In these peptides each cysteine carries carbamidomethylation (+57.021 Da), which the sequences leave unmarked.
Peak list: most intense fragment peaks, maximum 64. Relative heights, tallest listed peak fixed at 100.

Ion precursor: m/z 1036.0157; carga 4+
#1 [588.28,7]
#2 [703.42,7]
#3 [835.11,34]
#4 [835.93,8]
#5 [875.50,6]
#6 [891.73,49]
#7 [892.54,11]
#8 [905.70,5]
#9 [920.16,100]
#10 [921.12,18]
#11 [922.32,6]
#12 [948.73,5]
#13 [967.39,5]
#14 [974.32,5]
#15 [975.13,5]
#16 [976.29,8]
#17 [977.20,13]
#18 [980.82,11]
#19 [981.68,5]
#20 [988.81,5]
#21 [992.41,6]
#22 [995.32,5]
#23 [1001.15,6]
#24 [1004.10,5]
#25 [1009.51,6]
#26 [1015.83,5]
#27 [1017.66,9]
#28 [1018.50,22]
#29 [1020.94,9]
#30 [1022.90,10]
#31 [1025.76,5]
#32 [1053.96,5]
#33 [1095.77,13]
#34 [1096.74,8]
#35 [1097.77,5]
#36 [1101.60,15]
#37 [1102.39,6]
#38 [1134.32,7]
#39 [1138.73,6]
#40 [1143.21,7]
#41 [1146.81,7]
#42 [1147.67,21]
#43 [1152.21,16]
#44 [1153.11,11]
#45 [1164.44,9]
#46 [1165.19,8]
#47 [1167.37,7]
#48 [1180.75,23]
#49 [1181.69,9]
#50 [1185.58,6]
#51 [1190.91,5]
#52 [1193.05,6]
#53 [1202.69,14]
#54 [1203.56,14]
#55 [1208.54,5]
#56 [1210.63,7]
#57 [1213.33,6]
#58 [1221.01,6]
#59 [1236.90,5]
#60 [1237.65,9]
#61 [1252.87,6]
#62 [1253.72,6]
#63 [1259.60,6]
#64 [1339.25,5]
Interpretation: FTGIQDFEYTPECIIFDLLGIPLYHGWLVDPQDTK (confidence 0.90)
PTMs: only the fixed ones | Elemental formula: C195H282N42O56S | Calculated monoisotopic mass: 4140.0231 Da | Share of listed intensity explained: 44% | Bonds covered: 8 of 34 | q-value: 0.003 | Order taken from the database: F1-T10, P11-I15, F16-L18, P22-V29, P31-K35
Peaks accounted for: 588.28 = y(5), 703.42 = y(6), 835.11 = y(14) 2+, 891.73 = y(15) 2+, 920.16 = y(16) 2+, 980.82 = y(25) 3+, 1095.77 = b(18) 2+, 1101.60 = y(9) or b(9), 1152.21 = b(19) 2+, 1164.44 = y(20) 2+, 1180.75 = b(20) 2+, 1185.58 = b(10)-NH3, 1202.69 = b(10)

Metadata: Source species: Magallana gigas. The sample: material: gill mitochondria; extract: phosphoprotein-enriched mitochondrial proteins. The protein sample was treated with trypsin for digestion. Fragment tolerance: 0.5 m/z.